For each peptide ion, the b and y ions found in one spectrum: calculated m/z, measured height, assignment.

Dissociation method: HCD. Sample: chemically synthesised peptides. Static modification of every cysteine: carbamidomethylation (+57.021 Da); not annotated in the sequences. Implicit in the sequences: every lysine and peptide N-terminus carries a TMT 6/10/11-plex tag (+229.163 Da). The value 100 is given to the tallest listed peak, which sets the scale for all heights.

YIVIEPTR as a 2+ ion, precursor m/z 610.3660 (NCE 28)
175.119;30 = y1+
373.219;100 = y3+
393.234;31 = b1+
502.262;5 = y4+
506.318;20 = b2+
605.386;25 = b3+
615.346;10 = y5+
714.414;19 = y6+
718.470;24 = b4+
827.499;27 = y7+
847.513;87 = b5+
1045.613;10 = b7+

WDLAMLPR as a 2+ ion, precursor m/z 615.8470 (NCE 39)
175.119;56 = y1+
272.172;67 = y2+
385.256;17 = y3+
416.250;28 = b1+
516.296;11 = y4+
531.276;100 = b2+
587.333;17 = y5+
644.361;33 = b3+
700.417;89 = y6+
715.398;100 = b4+
815.444;28 = y7+
846.438;72 = b5+
959.522;22 = b6+

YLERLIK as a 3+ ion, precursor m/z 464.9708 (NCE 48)
376.276;100 = y1+
379.776;6 = y4++
393.234;92 = b1+
396.234;25 = b4++
452.776;2 = b5++
489.360;44 = y2+
500.839;5 = y6++
506.318;49 = b2+
509.318;2 = b6++
602.444;16 = y3+
635.360;32 = b3+

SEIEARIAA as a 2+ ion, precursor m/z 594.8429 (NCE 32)
161.092;10 = y2+
274.176;3 = y3+
317.202;9 = b1+
430.277;5 = y4+
446.245;20 = b2+
458.258;50 = b6++
501.314;69 = y5+
514.801;11 = b7++
550.319;24 = b8++
559.329;100 = b3+
630.357;4 = y6+
688.371;57 = b4+
743.441;10 = y7+
759.409;6 = b5+
872.484;5 = y8+

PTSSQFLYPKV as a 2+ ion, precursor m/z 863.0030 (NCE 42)
327.223;1 = b1+
428.271;17 = b2+
475.344;7 = y2+
515.303;15 = b3+
572.397;100 = y3+
602.335;18 = b4+
730.393;49 = b5+
735.460;22 = y4+
804.464;3 = b10++
848.544;4 = y5+
877.462;54 = b6+
990.546;35 = b7+
995.613;3 = y6+
1153.609;14 = b8+